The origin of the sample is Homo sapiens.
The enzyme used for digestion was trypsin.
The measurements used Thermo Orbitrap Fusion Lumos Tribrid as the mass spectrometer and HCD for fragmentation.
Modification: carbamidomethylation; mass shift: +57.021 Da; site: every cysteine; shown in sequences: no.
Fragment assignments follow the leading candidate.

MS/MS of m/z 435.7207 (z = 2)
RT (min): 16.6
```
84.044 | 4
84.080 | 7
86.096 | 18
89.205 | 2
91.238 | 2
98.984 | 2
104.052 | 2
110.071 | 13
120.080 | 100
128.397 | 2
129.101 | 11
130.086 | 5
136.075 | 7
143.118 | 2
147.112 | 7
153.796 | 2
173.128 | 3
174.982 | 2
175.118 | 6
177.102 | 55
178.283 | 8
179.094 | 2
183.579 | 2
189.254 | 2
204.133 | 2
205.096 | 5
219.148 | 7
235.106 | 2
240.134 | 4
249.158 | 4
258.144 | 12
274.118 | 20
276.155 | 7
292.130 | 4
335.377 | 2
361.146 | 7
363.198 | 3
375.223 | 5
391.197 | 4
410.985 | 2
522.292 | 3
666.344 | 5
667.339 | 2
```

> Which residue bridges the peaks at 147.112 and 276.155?
Difference 129.043, in line with glutamate (E) (residue mass 129.043).

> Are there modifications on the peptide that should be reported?
No.

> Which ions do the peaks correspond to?
147.112 -> y1 +K, 276.155 -> y2 +E, 375.223 -> y3 +V, 522.292 -> y4 +F, 666.344 -> y6 +GS, 205.096 -> b2 +GF, 129.101 -> y1-H2O, 130.086 -> y1-NH3, 258.144 -> y2-H2O, 177.102 -> a2, 235.106 -> SF internal, 274.118 -> FGS-H2O internal, 292.130 -> FGS internal, 391.197 -> GSFV internal, 84.044 -> Imm-E-H2O, 84.080 -> Imm-K-NH3, 120.080 -> Imm-F

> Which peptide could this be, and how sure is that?
GFGSFVEK
Conf.: 98%